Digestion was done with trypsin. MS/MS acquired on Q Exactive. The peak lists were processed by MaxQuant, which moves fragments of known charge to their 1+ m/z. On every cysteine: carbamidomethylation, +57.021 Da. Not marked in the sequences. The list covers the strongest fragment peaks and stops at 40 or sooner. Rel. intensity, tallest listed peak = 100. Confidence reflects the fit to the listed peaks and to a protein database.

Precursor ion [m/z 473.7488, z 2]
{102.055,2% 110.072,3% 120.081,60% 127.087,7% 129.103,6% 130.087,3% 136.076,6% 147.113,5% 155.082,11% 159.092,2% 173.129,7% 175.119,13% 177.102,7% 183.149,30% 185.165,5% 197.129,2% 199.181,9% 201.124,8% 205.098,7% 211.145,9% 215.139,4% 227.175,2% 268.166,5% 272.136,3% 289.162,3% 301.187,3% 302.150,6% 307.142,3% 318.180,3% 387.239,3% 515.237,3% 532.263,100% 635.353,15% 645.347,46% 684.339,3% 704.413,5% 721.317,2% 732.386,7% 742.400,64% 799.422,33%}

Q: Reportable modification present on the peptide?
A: Nope.

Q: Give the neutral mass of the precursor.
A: 945.483 Da, found by subtracting 1.00728 from the m/z and multiplying the difference by 2.

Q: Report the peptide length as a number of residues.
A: 8 residues long.

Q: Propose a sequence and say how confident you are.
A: {"FGPLGWNR": "99%"}

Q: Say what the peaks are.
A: 532.263 (y(4)); 742.400 (y(6)); 120.081 (imm(F)); 645.347 (y(5)); 799.422 (y(7)); 183.149 (int. PL-CO); 175.119 (y(1)); 155.082 (int. GP); 211.145 (int. PL); 127.087 (int. GP-CO); 177.102 (a(2)); 205.098 (b(2)); 302.150 (b(3)); 268.166 (int. GPL); 272.136 (y(2)-NH3); 289.162 (y(2)); 515.237 (y(4)-NH3); 159.092 (imm(W))

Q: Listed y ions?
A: y1, y2, y4, y5, y6 and y7.